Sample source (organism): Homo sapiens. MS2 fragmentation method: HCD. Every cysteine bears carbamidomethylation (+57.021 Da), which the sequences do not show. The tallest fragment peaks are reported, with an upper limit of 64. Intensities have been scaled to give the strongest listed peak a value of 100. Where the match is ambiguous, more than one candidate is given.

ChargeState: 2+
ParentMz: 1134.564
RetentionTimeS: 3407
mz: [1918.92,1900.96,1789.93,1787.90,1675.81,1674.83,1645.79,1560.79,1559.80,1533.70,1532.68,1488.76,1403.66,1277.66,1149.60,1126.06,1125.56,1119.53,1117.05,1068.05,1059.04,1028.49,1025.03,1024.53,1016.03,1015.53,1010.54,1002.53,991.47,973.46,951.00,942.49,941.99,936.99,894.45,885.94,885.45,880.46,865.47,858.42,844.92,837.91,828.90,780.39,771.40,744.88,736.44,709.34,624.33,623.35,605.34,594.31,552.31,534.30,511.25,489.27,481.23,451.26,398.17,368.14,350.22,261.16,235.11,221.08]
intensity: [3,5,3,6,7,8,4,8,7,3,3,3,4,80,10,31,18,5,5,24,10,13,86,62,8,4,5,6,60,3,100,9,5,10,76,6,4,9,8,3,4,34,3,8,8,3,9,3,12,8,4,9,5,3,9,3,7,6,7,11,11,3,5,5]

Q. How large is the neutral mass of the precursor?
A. 2267.113 Da, where the mass equals 2 times (m/z − 1.00728).

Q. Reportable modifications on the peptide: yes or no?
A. No modification to report.

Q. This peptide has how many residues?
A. A total of 20 residues.

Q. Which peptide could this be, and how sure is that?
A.
* LVHTTAIEHFQPNADLLFSD | confident, 99%

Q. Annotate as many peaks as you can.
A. 221.08: y(2), 235.11: FS internal, 261.16: LF internal, 350.22: b(3), 368.14: y(3), 398.17: PNAD internal, 451.26: b(4), 481.23: y(4), 489.27: DLLF internal, 511.25: PNADL internal, 534.30: b(5)-H2O, 552.31: b(5), 594.31: y(5), 605.34: b(6)-H2O, 623.35: b(6), 624.33: PNADLL internal, 709.34: y(6), 736.44: b(7), 744.88: b(13)++, 771.40: b(14)-H2O++, 828.90: b(15)-H2O++, 837.91: b(15)++, 865.47: b(8), 885.45: b(16)-H2O++, 885.94: b(16)-NH3++, 894.45: b(16)++, 941.99: b(17)-H2O++, 942.49: b(17)-NH3++, 951.00: b(17)++, 973.46: y(9)-H2O, 991.47: y(9), 1002.53: b(9), 1015.53: b(18)-H2O++, 1016.03: b(18)-NH3++, 1024.53: b(18)++, 1025.03: b(18)++ isotope, 1028.49: y(18)++, 1059.04: b(19)-H2O++, 1068.05: b(19)++, 1119.53: y(10), 1125.56: prec-H2O++, 1126.06: prec-NH3++, 1149.60: b(10), 1277.66: b(11), 1403.66: y(12), 1488.76: b(13), 1532.68: y(13), 1559.80: b(14), 1560.79: b(14) isotope, 1645.79: y(14), 1674.83: b(15), 1787.90: b(16), 1918.92: y(17)

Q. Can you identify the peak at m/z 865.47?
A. The peak at m/z 865.47 is b(8): the first 8 residues (LVHTTAIE), charge 1+.

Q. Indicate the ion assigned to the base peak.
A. The ion observed at m/z 951.00 is b(17)++. It represents the first 17 residues (LVHTTAIEHFQPNADLL), charge 2+.